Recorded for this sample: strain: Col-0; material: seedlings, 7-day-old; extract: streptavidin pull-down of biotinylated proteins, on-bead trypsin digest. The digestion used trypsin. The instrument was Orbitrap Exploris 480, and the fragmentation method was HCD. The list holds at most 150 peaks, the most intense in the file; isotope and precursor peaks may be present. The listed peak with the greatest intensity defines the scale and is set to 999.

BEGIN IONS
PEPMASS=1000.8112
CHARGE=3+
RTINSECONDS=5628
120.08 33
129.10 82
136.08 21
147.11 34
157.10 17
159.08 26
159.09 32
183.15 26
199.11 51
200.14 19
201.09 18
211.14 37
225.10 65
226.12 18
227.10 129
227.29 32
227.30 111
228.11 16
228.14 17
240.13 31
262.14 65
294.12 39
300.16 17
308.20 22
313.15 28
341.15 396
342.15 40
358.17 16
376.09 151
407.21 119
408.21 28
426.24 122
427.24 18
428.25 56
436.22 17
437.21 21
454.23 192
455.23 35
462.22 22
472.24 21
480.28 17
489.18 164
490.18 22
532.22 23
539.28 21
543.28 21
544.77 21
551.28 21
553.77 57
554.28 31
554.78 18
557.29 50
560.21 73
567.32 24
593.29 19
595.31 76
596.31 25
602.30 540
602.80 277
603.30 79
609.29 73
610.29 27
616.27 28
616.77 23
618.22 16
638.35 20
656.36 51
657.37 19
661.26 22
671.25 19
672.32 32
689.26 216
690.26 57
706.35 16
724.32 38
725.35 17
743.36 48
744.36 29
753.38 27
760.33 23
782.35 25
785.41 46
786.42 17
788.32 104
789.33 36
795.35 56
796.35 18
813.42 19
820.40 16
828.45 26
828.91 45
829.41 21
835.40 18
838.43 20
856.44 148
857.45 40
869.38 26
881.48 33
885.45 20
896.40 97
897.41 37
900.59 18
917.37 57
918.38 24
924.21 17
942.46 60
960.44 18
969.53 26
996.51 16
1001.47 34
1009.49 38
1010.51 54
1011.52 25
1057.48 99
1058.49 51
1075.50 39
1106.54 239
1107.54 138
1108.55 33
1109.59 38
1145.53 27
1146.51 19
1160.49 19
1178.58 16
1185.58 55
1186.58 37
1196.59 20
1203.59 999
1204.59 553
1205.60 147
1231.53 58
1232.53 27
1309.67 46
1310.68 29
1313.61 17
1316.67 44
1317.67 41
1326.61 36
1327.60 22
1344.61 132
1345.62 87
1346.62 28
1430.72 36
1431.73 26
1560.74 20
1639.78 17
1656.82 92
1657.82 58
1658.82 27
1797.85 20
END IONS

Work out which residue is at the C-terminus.
K, lysine.

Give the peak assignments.
147.11: y1 +K; 262.14: y2 +D; 462.22: y4 +AE; 609.29: y5 +F; 724.32: y6 +D; 795.35: y7 +A; 896.40: y8 +T; 1009.49: y9 +L; 1106.54: y10 +P; 553.77: y10^2; 1203.59: y11 +P; 602.30: y11^2; 1316.67: y12 +L; 1430.72: y13 +N; 1656.82: y15 +PE; 828.91: y15^2; 885.45: y16^2 +I; 225.10: b2 +SH; 376.09: b3 +C[Trioxidation]; 489.18: b4 +I; 560.21: b5 +A; 689.26: b6 +E; 788.32: b7 +V; 917.37: b8 +E; 1160.49: b10 +KD; 1231.53: b11 +A; 616.27: b11^2; 1344.61: b12 +I; 1797.85: b16; 129.10: y1-H2O; 544.77: y10-H2O^2; 1185.58: y11-H2O; 593.29: y11-H2O^2; 1639.78: y15-NH3; 820.40: y15-NH3^2; 671.25: b6-H2O; 1326.61: b12-H2O; 532.22: a5; 661.26: a6; 760.33: a7; 183.15: int IP-CO; 199.11: int PE-CO; 200.14: int NL-CO; 201.09: int AE; 211.14: int IP; 227.10: int PE; 228.14: int NL; 300.16: int AEV; 308.20: int LPP; 341.15: int PEN; 428.25: int KDAI; 454.23: int IPEN; 472.24: int VEKD; 480.28: int PPLTA; 551.28: int PENLP; 595.31: int PPLTAD; 120.08: imm(F); 228.11: int PE M+1; 342.15: int PEN M+1; 455.23: int IPEN M+1; 490.18: b4 M+1; 554.28: y10^2 M+1; 554.78: y10^2 M+2; 596.31: int PPLTAD M+1; 602.80: y11^2 M+1; 603.30: y11^2 M+2; 610.29: y5 M+1; 616.77: b11^2 M+1; 690.26: b6 M+1; 789.33: b7 M+1; 796.35: y7 M+1; 829.41: y15^2 M+1; 918.38: b8 M+1; 1107.54: y10 M+1; 1108.55: y10 M+2; 1186.58: y11-H2O M+1; 1204.59: y11 M+1; 1205.60: y11 M+2; 1232.53: b11 M+1; 1317.67: y12 M+1; 1327.60: b12-H2O M+1; 1345.62: b12 M+1; 1346.62: b12 M+2; 1431.73: y13 M+1; 1657.82: y15 M+1; 1658.82: y15 M+2

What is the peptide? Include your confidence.
SHC[Trioxidation]IAEVEKDAIPENLPPLTADFAEDK
Conf.: high, 90%